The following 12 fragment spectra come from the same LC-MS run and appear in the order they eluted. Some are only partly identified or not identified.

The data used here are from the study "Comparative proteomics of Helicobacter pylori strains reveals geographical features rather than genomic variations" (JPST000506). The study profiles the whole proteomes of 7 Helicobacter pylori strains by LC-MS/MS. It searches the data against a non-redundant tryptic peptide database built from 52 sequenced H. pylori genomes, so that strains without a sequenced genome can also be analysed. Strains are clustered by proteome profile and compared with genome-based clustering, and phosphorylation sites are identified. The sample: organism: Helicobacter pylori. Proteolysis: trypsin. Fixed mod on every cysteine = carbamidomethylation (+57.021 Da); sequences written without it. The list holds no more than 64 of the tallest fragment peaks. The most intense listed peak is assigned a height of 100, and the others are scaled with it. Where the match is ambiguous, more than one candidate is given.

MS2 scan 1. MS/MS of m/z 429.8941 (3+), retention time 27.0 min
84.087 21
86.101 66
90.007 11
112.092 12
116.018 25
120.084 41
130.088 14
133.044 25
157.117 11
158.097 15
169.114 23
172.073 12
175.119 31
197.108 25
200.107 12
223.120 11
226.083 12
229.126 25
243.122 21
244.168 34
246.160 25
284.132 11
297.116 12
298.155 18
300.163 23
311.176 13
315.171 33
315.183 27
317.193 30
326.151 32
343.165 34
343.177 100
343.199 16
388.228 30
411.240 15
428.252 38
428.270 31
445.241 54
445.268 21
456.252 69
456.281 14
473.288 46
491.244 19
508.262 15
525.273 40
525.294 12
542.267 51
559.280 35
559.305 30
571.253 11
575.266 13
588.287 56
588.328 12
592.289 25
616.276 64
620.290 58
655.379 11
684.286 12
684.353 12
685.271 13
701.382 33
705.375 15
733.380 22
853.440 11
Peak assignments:
  343.177 b3
  456.252 b4
  616.276 b5
  542.267 y6-NH3
  326.151 b3-NH3
  175.119 y1
  317.193 y3
  559.305 y6
  388.228 y4
  315.183 a3
  229.126 y2-NH3
  246.160 y2
  133.044 imm(C(cam))
  300.163 y3-NH3
Interpretation: RGEICINGAAAR [firm]

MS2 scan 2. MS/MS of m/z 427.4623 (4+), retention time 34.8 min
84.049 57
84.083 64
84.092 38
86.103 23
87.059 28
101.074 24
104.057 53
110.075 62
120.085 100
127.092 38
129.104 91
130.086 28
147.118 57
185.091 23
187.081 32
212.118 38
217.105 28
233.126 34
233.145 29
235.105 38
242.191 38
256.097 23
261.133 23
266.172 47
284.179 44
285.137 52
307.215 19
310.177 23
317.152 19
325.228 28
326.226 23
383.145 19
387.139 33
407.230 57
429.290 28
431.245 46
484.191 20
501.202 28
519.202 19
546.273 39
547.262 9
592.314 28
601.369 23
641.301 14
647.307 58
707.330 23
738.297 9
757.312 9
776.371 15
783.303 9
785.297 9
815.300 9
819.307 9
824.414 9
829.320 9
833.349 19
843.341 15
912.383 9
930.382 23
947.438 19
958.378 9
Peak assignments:
  120.085 imm(F)
  129.104 y1-H2O
  84.083 imm(K-NH3)
  110.075 imm(H)
  104.057 imm(M)
  431.245 y3
  284.179 y2
  546.273 y4
  242.191 b2
  325.228 b3-H2O
  130.086 y1-NH3
  947.438 y8
  776.371 y6
Interpretation: KITSQAMNGETDFHK [good]

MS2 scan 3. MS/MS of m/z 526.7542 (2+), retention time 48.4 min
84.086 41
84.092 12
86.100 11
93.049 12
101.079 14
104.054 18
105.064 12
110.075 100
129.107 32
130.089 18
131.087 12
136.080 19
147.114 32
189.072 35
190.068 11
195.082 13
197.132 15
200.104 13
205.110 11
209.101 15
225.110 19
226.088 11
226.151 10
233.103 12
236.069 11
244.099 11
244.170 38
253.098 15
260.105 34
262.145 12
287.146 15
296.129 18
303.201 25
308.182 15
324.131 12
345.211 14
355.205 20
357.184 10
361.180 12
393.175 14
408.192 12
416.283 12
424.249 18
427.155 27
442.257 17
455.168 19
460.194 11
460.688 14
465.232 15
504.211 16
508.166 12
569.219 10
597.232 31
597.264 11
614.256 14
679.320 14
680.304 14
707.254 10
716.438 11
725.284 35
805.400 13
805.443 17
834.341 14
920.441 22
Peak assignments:
  244.170 y2
  147.114 y1
  424.249 y4-H2O
  442.257 y4
  805.443 y7
  345.211 y3
Interpretation: SCSLYPTPK [good]

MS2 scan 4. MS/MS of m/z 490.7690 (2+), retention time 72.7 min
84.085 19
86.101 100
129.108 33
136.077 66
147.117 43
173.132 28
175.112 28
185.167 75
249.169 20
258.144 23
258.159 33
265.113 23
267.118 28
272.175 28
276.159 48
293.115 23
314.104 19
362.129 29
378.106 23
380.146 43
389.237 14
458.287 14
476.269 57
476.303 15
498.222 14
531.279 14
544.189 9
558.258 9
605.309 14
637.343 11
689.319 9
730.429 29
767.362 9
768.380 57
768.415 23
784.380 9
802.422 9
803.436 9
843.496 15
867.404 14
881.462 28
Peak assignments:
  185.167 a2
  136.077 imm(Y)
  476.269 y4
  768.380 y6
  276.159 y2
  380.146 int. YES
  881.462 y7
  258.144 y2-H2O
  605.309 y5
  389.237 y3
Interpretation: VIYESLEK [firm]

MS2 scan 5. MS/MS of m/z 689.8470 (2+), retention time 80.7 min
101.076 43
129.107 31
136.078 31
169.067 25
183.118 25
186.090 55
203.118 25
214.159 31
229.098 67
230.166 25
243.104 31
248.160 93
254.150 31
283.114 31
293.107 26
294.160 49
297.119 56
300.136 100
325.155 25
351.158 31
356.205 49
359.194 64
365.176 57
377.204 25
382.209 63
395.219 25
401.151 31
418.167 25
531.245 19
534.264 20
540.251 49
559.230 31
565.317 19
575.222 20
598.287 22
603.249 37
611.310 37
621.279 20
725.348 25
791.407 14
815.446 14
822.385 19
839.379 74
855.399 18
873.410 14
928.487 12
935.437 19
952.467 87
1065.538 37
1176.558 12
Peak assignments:
  248.160 y2
  952.467 y8
  839.379 y7
  359.194 y3-H2O
  297.119 b3-NH3
  186.090 b2
  611.310 y5
  1065.538 y9
  136.078 imm(Y)
  377.204 y3
  725.348 y6
  935.437 y8-NH3
Interpretation: ANQLLNNAYETK [firm]

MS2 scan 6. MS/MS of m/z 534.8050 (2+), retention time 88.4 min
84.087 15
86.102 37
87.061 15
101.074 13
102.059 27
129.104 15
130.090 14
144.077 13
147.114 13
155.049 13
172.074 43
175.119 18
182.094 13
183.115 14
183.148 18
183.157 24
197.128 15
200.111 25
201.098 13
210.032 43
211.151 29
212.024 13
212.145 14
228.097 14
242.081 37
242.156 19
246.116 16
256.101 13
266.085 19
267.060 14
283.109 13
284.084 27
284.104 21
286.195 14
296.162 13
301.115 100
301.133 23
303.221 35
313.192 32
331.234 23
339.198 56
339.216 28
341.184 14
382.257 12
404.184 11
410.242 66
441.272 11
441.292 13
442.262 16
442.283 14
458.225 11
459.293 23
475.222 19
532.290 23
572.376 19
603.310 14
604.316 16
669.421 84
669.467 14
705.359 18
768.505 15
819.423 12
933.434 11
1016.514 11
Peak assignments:
  301.115 b3
  669.421 y6
  410.242 int. PIQA
  172.074 b2
  284.084 b3-NH3
  331.234 y3
  459.293 y4
  572.376 y5
  442.262 y4-NH3
  768.505 y7
  283.109 b3-H2O
  147.114 y1
  144.077 a2
Interpretation: NGEVPIQALK [firm]

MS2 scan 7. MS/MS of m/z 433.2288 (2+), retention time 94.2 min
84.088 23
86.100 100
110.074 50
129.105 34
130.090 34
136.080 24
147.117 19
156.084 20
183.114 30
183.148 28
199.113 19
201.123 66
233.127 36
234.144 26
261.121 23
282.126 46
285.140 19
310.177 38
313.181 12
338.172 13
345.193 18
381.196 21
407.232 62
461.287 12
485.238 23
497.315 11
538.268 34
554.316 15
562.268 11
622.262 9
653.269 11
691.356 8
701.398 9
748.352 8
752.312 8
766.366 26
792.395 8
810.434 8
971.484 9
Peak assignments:
  407.232 y3
  310.177 y2
  538.268 y4
  766.366 y6
  261.121 y4-NH3 2+
Interpretation: VLDMPYK [good]

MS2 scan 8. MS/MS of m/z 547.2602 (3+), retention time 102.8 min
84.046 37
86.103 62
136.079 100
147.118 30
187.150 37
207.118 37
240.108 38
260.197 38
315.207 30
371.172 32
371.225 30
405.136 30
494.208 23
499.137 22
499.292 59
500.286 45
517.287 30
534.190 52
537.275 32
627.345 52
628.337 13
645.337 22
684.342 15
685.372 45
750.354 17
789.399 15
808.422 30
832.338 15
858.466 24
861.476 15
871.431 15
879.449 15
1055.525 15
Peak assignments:
  499.292 y4-H2O
  534.190 b4
  627.345 y5-H2O
  260.197 y2
  371.225 y3-H2O
  405.136 b3
  808.422 y6
  832.338 b7
  879.449 y7
  628.337 y5-NH3
Interpretation: M(ox)QEELNAYQQEIK [good]

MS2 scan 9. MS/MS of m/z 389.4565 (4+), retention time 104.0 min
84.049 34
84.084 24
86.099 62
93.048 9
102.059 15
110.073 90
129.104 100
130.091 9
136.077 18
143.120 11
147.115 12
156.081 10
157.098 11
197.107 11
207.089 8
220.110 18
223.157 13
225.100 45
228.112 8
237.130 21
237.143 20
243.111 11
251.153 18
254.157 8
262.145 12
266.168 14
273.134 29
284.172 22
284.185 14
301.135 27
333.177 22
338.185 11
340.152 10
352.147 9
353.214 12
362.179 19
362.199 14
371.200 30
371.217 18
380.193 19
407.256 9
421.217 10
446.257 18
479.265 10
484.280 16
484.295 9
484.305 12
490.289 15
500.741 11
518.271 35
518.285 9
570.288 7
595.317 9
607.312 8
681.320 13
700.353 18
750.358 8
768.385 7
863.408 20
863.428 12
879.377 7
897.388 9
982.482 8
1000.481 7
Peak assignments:
  129.104 a2
  110.073 imm(H)
  86.099 imm(L/I)
  371.200 y3
  284.172 y2
  700.353 y6
  136.077 imm(Y)
  147.115 y1
  863.428 y7
  338.185 int. ISH
  500.741 y8 2+
  157.098 b2
  484.295 y4
  595.317 y5-H2O
  982.482 y8-H2O
  1000.481 y8
Interpretation: GVEGLVHYSEISHK [good]; GIDGLVHYSEISHK [speculative]

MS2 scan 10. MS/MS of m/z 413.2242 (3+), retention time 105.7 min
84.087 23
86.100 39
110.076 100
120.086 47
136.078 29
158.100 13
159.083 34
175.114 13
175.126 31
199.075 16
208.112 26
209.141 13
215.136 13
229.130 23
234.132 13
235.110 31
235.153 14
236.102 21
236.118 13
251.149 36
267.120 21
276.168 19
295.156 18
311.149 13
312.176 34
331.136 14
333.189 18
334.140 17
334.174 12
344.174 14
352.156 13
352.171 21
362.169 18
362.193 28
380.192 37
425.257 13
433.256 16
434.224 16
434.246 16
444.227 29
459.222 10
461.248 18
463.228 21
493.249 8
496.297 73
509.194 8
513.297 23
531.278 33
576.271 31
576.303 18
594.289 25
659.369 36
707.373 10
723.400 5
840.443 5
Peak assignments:
  380.192 b3
  576.271 b5-H2O
  594.289 b5
  229.130 y2-NH3
  461.248 b4-H2O
  333.189 y3
  215.136 a2
  707.373 b6
Interpretation: EIHVDLPTSAR [good]

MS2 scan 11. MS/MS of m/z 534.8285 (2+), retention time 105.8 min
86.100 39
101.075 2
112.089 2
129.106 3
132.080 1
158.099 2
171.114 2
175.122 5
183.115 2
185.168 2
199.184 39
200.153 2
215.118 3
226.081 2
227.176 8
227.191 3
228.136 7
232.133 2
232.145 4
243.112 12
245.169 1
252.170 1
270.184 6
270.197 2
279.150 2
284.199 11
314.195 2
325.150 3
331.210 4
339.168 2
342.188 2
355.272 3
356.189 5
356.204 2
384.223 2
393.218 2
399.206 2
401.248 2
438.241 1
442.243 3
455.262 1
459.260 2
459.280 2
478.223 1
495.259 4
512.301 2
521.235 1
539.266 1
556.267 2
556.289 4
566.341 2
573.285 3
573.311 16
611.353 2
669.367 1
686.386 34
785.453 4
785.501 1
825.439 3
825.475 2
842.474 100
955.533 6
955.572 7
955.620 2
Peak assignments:
  842.474 y8
  199.184 a2
  686.386 y6
  573.311 y5
  284.199 b3
  227.176 b2
  955.572 y9
  228.136 int. IN
  270.184 int. IGV
  175.122 y1
  785.453 y7
  556.289 y5-NH3
  331.210 y3
  442.243 y4-NH3
  215.118 y2-NH3
  459.260 y4
  384.223 int. GVIN
  171.114 int. IG
  112.089 imm(R-NH3)
  455.262 int. VINQ
  669.367 y6-NH3
Interpretation: IIGVINQVGR [firm]

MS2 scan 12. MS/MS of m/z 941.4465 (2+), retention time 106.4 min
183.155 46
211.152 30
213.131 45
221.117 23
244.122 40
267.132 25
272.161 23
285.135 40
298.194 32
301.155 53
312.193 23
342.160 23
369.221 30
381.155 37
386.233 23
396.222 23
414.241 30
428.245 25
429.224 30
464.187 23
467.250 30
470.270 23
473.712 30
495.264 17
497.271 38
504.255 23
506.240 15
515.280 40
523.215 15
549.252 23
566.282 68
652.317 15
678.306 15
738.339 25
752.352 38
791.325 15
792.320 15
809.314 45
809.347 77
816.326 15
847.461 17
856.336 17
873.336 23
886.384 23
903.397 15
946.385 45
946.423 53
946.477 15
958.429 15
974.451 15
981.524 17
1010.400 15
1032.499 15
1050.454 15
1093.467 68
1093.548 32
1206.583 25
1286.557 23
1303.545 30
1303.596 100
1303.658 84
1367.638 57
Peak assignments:
  566.282 y5-CH4SO
  1367.638 y12
  301.155 b4
  515.280 b6
  497.271 b6-H2O
  752.352 y7-CH4SO
  414.241 b5
  429.224 y4-CH4SO
  1206.583 y11-CH4SO
  396.222 b5-H2O
  856.336 y8-NH3
  816.326 y7
Interpretation: SGVGLTPLFHGGEHM(ox)NGR [tentative]